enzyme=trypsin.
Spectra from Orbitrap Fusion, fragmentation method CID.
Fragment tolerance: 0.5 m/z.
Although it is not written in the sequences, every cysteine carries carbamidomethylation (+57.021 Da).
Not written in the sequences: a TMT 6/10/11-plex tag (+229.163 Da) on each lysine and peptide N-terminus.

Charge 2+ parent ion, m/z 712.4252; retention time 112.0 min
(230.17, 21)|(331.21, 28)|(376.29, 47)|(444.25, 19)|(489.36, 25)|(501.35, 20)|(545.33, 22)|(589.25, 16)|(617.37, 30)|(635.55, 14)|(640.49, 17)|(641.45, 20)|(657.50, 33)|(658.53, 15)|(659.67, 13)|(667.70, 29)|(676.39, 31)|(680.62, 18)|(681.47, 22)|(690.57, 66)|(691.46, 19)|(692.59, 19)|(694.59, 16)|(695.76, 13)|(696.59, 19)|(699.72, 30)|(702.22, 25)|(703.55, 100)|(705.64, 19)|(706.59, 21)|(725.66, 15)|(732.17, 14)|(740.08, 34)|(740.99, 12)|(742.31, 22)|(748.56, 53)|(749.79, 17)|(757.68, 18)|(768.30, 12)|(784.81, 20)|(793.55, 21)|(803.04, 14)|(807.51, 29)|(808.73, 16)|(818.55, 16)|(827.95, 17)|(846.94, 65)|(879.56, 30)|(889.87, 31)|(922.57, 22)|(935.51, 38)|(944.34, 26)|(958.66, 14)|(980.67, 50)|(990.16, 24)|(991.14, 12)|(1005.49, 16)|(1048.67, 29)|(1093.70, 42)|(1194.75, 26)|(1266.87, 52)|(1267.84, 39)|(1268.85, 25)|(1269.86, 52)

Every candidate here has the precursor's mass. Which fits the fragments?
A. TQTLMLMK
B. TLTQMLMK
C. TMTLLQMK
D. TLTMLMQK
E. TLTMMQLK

It is E, TLTMMQLK. For the b and y ions, the match counts are 4 for A, 8 for B, 7 for C, 11 for D and 14 for E.

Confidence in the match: 99%
Annotated peaks: 331.21 = b1, 376.29 = y1, 444.25 = b2, 489.36 = y2, 545.33 = b3, 617.37 = y3, 676.39 = b4, 703.55 = precursor-18^2+, 748.56 = y4, 807.51 = b5, 879.56 = y5, 935.51 = b6, 980.67 = y6, 1048.67 = b7, 1093.70 = y7